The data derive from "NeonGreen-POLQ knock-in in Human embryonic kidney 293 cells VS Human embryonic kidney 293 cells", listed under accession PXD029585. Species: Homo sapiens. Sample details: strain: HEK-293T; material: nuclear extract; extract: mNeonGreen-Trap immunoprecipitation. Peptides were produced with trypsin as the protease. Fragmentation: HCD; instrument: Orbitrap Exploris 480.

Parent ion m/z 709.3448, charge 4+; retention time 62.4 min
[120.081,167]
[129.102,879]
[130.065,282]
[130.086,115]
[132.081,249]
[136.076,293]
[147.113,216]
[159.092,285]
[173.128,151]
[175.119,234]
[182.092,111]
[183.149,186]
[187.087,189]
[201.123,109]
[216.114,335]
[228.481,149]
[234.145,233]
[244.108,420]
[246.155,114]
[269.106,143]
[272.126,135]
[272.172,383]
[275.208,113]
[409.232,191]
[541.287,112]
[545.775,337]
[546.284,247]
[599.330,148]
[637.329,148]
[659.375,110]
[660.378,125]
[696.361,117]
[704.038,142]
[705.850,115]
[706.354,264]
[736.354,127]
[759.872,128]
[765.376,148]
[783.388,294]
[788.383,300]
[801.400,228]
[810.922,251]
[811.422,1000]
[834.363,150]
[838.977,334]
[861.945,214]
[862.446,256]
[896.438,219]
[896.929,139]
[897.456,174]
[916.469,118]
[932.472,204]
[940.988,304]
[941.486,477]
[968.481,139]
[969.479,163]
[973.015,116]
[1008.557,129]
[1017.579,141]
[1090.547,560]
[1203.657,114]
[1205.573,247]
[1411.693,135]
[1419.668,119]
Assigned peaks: y1 = 147.113, y2 = 234.145, y6 = 736.354, y9 = 1090.547, y9++ = 545.775, y10 = 1205.573, y12 = 1419.668, y13++ = 759.872, y14++ = 788.383, b7 = 801.400, y1-H2O = 129.102, y1-NH3 = 130.086, b6-H2O = 696.361, b7-H2O = 783.388, b8-NH3 = 897.456, internal GVD = 272.126
Candidate: EEVKEVSIEDTGVDVDPEKLEMESK
Confidence: 90%
Elemental formula: C119H196N28O49S
Mass error: +2.6 ppm
Intensity explained: 29%
Cleavages seen: 9 of 24
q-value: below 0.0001